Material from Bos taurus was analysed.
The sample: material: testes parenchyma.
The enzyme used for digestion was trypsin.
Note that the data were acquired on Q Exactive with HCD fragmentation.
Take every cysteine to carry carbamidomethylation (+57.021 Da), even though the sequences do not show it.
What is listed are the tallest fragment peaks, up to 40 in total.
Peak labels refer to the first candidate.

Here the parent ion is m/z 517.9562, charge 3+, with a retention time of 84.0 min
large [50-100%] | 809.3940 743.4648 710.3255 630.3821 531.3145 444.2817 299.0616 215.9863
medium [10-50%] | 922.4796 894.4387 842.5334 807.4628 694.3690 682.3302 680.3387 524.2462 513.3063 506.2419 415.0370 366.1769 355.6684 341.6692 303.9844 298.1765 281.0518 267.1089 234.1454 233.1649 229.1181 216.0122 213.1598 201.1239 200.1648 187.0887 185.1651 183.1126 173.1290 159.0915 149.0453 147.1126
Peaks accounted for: 710.33 (b6) | 531.31 (y5) | 743.46 (y7) | 630.38 (y6) | 444.28 (y4) | 809.39 (b7) | 159.09 (Imm-W) | 524.25 (b5) | 922.48 (b8) | 185.17 (int(VL-CO)) | 234.15 (y2) | 682.33 (a6) | 355.67 (b6++) | 201.12 (int(VT)) | 267.11 (b2) | 147.11 (y1) | 213.16 (int(VL)) | 366.18 (b3) | 298.18 (int(SPL)) | 694.37 (b13-H2O++) | 173.13 (int(VT-CO)) | 842.53 (y8) | 229.12 (int(EV)) | 513.31 (y5-H2O) | 183.11 (int(VT-H2O))
Peptide call: HEVTGWVLVSPLSK
Posterior probability: 99%
PTMs: none | Precursor error: +0.7 ppm | Bond coverage: 10 of 13 | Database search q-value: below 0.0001 | Protein: Insulin-like growth factor-binding protein 7 (IGFBP7, F1MPP2) | Species: Bos taurus